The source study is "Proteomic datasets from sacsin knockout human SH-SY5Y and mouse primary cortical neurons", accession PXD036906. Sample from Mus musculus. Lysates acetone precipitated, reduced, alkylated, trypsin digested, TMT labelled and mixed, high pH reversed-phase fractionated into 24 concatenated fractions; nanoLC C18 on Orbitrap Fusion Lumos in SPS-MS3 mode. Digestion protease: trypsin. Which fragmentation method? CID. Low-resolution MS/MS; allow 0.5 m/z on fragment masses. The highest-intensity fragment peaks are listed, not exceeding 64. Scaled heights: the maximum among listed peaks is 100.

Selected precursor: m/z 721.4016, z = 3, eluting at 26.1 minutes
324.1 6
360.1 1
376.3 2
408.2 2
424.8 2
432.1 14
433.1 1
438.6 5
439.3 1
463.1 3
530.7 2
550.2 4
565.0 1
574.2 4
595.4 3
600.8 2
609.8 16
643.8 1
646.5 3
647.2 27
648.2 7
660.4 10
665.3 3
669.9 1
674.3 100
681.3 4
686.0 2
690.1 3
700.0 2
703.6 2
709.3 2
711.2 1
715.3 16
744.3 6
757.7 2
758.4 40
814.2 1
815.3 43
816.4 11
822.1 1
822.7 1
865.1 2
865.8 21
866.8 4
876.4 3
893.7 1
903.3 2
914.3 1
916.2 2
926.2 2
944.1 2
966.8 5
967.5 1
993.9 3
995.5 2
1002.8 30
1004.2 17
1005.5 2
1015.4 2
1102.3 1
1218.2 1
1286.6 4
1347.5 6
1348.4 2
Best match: [+229.1629]-SDSK[+229.1629]PSSAEPAPSSK[+229.1629] (99%)
Modifications: a TMT 6/10/11-plex tag on the N-terminus, a TMT 6/10/11-plex tag on K4 and a TMT 6/10/11-plex tag on K15; Precursor mass error: -0.3 ppm; Intensity explained: 72%; Cleavages seen: 10 of 14; Protein: Brain acid soluble protein 1 (Basp1, Q91XV3); Taxon: Mus musculus; Measured neutral mass: 2161.183 Da; Order not shown by the fragments: S1-D2, S3-K4, P10-A11, S14-K15
Assigned peaks: y4^2 (324.1) | b2 (432.1) | b2+i (433.1) | b4^2 (438.6) | y2 (463.1) | b6^2 (530.7) | y3 (550.2) | b7^2 (574.2) | y10^2 (595.4) | b8-H2O^2 (600.8) | b8^2 (609.8) | y4 (647.2) | y4+i (648.2) | b9-H2O^2 (665.3) | b9^2 (674.3) | prec-H2O^3 (715.3) | b11^2 (758.4) | y6 (815.3) | y6+i (816.4) | y13^2 (865.8) | b4 (876.4) | y8 (1015.4) | y11 (1286.6) | b9 (1347.5) | b9+i (1348.4)